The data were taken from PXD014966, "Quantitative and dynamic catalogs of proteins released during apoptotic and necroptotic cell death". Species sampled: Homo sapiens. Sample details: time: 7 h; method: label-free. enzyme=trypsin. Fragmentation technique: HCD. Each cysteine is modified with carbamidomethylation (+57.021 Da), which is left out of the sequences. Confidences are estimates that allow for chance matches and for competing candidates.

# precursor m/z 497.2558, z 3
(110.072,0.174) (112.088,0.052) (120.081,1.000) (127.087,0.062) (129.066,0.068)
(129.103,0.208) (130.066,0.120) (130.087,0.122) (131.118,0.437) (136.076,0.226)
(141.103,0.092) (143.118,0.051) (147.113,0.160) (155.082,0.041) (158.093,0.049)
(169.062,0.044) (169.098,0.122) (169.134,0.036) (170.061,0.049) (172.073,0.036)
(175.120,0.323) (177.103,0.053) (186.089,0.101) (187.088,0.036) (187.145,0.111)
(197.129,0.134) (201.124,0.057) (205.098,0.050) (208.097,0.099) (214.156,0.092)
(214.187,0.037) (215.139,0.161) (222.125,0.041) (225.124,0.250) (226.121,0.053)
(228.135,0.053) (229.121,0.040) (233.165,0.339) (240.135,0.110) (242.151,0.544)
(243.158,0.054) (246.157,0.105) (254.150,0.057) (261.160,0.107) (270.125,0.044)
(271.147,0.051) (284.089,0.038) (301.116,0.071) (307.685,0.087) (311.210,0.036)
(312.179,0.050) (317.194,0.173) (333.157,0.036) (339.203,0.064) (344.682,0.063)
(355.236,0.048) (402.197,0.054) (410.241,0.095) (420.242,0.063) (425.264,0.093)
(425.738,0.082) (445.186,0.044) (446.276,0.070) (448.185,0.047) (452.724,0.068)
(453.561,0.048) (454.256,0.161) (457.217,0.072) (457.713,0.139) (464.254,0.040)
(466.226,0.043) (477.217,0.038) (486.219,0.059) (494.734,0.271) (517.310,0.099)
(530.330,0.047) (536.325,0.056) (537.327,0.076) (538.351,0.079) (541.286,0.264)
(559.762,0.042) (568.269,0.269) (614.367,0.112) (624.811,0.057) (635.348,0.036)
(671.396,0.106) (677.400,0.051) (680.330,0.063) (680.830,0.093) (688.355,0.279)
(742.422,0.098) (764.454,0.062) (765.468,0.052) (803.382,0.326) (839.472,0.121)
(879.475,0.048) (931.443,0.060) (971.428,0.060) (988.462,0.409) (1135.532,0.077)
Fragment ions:
110.072 → Imm-H
112.088 → Imm-R-NH3
120.081 → Imm-F
158.093 → y1-NH3
175.120 → y1
177.103 → int(FG-CO)
186.089 → int(GQ)
205.098 → int(FG)
214.156 → a2
225.124 → b2-NH3
233.165 → int(LF-CO)
242.151 → b2
246.157 → y2
261.160 → int(LF)
271.147 → y5^2+
301.116 → int(GQD)
317.194 → y3
333.157 → int(FGQ)
344.682 → y6^2+
355.236 → b3
402.197 → y7^2+
448.185 → int(FGQD)
454.256 → y4
457.217 → y8-H2O^2+
457.713 → y8-NH3^2+
466.226 → y8^2+
486.219 → y9-NH3^2+
494.734 → y9^2+
541.286 → y5
559.762 → y10-NH3^2+
568.269 → y10^2+
624.811 → y11^2+
680.330 → y12-NH3^2+
680.830 → y12-NH3^2+ isotope
688.355 → y6
803.382 → y7
931.443 → y8
971.428 → y9-NH3
988.462 → y9
1135.532 → y10
Potential peptides:
1) LQLFGQDFSHAAR (0.99)
Formula: C67H100N20O19; Calculated monoisotopic mass: 1488.7474 Da; Error: -1.2 ppm; Matched intensity: 57%; Protein: Rho GTPase-activating protein 45 (ARHGAP45, Q92619); Protein positions: 756-768; Protein's organism: Homo sapiens